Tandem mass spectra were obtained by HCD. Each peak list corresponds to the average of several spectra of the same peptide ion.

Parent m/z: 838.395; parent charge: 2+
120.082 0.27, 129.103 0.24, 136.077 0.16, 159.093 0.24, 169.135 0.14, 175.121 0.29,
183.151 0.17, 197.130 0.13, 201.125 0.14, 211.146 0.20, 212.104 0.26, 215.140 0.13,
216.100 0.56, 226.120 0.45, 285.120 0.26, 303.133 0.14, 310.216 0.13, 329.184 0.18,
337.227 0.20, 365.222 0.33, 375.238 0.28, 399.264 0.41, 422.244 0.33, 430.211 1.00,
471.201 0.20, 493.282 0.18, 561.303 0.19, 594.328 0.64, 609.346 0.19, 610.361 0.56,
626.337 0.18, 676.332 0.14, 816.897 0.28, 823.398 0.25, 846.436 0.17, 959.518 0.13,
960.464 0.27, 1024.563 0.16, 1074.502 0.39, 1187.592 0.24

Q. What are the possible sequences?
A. AST(+43.01)WLNHFDADSLR
How sure: 99%
Competing matches: nothing close

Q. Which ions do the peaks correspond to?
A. imm F 120.08, imm W 159.09, y1+ 175.12, b3-H2O+ 285.12, b3+ 303.13, y3+ 375.24, b4-H2O+ 471.20, y5+ 561.30, y6+ 676.33, y7+ 823.40, y8+ 960.46, y9+ 1074.50, y10+ 1187.59

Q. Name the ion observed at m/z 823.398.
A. Identity of m/z 823.398: y7+ - the last 7 residues (FDADSLR), charge 1+.

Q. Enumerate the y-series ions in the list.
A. y1, y3, y5, y6, y7, y8, y9 and y10.